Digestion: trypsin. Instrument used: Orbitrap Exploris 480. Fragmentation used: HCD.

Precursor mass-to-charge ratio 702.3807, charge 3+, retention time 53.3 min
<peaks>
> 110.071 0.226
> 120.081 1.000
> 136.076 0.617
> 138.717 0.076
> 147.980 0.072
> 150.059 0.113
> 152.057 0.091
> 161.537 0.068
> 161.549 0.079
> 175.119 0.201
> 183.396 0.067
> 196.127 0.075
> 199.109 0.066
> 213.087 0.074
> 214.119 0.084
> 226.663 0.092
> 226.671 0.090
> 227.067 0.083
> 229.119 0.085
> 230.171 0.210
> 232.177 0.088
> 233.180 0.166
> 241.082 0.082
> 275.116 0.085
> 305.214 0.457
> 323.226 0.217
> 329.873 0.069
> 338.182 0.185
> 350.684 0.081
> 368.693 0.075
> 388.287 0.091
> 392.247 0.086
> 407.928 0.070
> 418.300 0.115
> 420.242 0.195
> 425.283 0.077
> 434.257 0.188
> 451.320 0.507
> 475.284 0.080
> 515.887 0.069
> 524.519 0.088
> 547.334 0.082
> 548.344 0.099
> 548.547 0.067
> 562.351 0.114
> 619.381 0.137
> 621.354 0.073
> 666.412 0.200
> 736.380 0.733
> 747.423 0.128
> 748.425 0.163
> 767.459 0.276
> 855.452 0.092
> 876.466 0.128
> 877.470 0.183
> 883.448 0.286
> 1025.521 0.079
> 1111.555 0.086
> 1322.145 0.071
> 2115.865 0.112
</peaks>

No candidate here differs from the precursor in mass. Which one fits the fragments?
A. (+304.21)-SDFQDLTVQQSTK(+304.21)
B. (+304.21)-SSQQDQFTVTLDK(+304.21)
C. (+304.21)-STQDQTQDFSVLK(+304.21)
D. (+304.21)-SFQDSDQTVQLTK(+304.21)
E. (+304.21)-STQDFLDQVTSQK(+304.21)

(E)
Ion types: b and y; matched: 4 for A, 2 for B, 4 for C, 2 for D and 8 for E.

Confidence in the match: very high
Peak annotations: 120.08 = immonium F; 305.21 = tag ion; 392.25 = b1; 451.32 = y1; 475.28 = b2-H2O; 562.35 = y2-NH3; 621.35 = b3; 666.41 = y3; 736.38 = b4; 767.46 = y4; 855.45 = a5; 883.45 = b5; 1111.56 = b7